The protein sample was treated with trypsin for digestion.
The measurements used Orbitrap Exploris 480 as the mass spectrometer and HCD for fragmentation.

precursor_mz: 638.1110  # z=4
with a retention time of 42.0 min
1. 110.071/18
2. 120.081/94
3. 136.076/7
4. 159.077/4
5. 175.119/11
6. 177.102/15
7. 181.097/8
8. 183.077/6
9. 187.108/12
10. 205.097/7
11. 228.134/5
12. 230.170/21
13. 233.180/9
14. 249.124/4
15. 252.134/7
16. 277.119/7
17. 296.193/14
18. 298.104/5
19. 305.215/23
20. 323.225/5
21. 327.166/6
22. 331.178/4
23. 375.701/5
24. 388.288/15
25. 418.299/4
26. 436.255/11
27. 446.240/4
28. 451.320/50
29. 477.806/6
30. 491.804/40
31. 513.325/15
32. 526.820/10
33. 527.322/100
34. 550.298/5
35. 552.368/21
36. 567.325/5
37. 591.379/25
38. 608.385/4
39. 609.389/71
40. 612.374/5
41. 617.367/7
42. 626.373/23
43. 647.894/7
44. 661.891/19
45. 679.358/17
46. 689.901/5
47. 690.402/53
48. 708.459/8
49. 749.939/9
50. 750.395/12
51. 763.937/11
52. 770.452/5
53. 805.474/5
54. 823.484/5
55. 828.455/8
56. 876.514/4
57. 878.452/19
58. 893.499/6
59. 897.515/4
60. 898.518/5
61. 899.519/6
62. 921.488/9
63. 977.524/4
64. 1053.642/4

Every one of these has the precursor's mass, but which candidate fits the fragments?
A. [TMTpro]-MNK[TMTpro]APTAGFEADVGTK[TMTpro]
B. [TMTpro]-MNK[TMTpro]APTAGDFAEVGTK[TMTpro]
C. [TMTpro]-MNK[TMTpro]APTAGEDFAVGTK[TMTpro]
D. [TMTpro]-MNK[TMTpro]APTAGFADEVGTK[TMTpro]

Pick A, [TMTpro]-MNK[TMTpro]APTAGFEADVGTK[TMTpro]. In terms of matched b and y ions, the counts are 16 for A, 13 for B, 13 for C and 14 for D.

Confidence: 99%
Ion assignments: y1 = 451.320, y2 = 552.368, y3 = 609.389, y4 = 708.459, y5 = 823.484, b1 = 436.255, b2 = 550.298, b3^2+ = 491.804, b4 = 1053.642, b4^2+ = 527.322, b6^2+ = 626.373, b7^2+ = 661.891, b8^2+ = 690.402, b9^2+ = 763.937, b10^2+ = 828.455, b12^2+ = 921.488, y3-18 = 591.379, y3-18^2+ = 296.193, y5-18 = 805.474, y6-18 = 876.514, b6-18^2+ = 617.367, GT internal = 159.077, GF-28 internal = 177.102, GF internal = 205.097, FE-28 internal = 249.124, FE internal = 277.119, PTAG internal = 327.166, immonium F = 120.081, cleaved tag = 305.215